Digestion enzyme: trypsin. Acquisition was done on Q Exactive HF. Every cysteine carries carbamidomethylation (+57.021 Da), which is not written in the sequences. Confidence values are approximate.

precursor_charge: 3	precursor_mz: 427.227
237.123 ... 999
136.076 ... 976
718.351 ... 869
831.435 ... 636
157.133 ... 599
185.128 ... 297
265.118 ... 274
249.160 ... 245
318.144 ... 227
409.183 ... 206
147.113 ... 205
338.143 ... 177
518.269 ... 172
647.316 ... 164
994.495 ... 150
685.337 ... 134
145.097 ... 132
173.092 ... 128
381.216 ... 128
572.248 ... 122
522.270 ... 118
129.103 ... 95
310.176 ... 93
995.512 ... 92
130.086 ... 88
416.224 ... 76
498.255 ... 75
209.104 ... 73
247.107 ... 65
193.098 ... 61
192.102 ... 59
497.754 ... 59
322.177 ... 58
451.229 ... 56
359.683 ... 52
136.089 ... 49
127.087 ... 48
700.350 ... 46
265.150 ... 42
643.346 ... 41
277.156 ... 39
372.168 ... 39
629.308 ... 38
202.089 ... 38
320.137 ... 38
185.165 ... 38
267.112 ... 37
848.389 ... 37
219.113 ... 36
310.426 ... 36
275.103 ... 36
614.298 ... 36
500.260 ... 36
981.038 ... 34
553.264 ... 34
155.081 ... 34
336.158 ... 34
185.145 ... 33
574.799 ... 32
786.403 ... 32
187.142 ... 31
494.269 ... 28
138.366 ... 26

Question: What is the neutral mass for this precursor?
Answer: Subtract 1.00728 from the m/z and multiply the result by 3: 1278.659 Da.

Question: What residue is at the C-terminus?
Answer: K = lysine.

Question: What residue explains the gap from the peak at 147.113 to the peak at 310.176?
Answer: The gap is 163.063, which matches tyrosine (Y), residue mass 163.063.

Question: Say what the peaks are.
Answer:
* 147.113 = y1 +K
* 310.176 = y2 +Y
* 381.216 = y3 +A
* 518.269 = y4 +H
* 647.316 = y5 +E
* 718.351 = y6 +A
* 359.683 = y6^2
* 831.435 = y7 +I
* 416.224 = y7^2
* 994.495 = y8 +Y
* 497.754 = y8^2
* 185.128 = b2 +IA
* 129.103 = y1-H2O
* 130.086 = y1-NH3
* 500.260 = y4-H2O
* 629.308 = y5-H2O
* 157.133 = a2
* 145.097 = internal AT-CO
* 155.081 = internal AT-H2O
* 173.092 = internal AT
* 209.104 = internal HA
* 237.123 = internal TY-CO
* 247.107 = internal TY-H2O
* 249.160 = internal YI-CO
* 265.118 = internal TY
* 277.156 = internal YI
* 318.144 = internal ATY-H2O
* 320.137 = internal AEH-H2O
* 336.158 = internal ATY
* 338.143 = internal AEH
* 372.168 = internal HAY
* 409.183 = internal AEHA
* 451.229 = internal IAEH
* 136.076 = imm. Y

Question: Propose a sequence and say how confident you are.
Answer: IATYIAEHAYK (very high)

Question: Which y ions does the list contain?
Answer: y1, y2, y3, y4, y5, y6, y7 and y8.

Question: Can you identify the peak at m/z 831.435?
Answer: m/z 831.435 is labelled y7, which refers to the last 7 residues (IAEHAYK), charge 1+.

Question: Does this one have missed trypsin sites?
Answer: None were missed.